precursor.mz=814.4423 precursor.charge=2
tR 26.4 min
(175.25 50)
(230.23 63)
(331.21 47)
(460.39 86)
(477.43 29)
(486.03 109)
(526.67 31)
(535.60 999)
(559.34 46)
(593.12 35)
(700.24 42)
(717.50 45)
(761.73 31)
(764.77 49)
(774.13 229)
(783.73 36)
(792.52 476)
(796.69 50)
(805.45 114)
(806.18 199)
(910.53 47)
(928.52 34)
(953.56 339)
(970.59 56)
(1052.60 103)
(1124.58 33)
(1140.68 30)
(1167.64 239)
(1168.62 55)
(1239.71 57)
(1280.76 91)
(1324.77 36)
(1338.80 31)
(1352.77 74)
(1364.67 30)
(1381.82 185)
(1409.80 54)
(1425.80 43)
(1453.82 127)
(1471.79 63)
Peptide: TQTLDVPRQEAITR
P(correct): 0.70
Alternative assignments: TQTIDVPRQEAITR [0.30]
The I/L forms fit the peaks equally well.
Neutral mass: 1626.870 Da
Assigned peaks (first sequence):
175.25: y1
230.23: b2
331.21: b3
460.39: y4
486.03: y8++
535.60: y9++
559.34: b5
593.12: y10++
717.50: y6
805.45: precursor-H2O++
953.56: y8-NH3
970.59: y8
1052.60: y9-NH3
1140.68: a10
1167.64: y10-NH3
1168.62: b10
1239.71: b11
1280.76: y11-NH3
1324.77: a12
1352.77: b12
1381.82: y12-NH3
1425.80: a13
1453.82: b13

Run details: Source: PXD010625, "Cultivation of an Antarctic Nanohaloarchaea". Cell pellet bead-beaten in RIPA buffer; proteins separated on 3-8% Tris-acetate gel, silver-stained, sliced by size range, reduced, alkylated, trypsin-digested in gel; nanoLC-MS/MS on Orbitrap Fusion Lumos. Sample details: run type: fraction series; organism: Candidatus Nanohaloarchaeum antarcticus with Halorubrum lacusprofundi (enrichment co-culture); material: cells (whole cell protein extract); extract: SDS-PAGE gel slice, in-gel trypsin digest; fraction: gel slice below 52 kDa. Digestion protease: trypsin. Instrument = Orbitrap Fusion Lumos. Low-resolution MS/MS; allow 0.5 m/z on fragment masses.